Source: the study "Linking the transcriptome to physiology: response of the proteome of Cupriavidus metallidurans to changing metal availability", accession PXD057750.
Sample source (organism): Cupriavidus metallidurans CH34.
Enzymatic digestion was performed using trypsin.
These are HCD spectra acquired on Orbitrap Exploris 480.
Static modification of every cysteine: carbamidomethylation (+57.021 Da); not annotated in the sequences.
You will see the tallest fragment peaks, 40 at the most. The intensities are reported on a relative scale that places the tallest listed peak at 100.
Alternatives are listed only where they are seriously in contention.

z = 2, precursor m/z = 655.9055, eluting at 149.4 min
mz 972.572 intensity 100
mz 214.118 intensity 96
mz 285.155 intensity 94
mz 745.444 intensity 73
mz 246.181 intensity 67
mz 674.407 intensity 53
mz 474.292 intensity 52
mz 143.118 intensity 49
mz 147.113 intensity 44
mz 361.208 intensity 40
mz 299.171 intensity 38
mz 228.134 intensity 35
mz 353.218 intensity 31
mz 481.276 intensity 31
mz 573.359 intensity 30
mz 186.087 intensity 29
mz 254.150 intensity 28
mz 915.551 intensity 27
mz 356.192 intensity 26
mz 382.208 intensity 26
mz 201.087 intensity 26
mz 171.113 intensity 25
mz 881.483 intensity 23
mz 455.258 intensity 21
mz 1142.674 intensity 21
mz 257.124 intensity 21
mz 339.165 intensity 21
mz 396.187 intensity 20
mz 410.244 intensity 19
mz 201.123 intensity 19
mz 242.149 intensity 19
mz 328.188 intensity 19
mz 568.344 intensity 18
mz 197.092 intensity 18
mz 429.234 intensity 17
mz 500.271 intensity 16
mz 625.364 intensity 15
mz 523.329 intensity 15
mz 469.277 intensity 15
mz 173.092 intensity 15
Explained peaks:
  147.113 y1 +K
  201.087 b2 +AE
  173.092 a2
Plausible peptides:
* AELAQLLALLQK, probability 60%
Probable second peptide in the scan: VNALGIGAQGLGGLATVLDVK (3+, m/z 656.05): b2 214.118, y2 246.181, b3 285.155, y3 361.208, b5 455.258, y4 474.292, b6 568.344, y5 573.359, b7 625.364, y6 674.407, y7 745.444, b10 881.483, y9 915.551, y10 972.572, y12 1142.674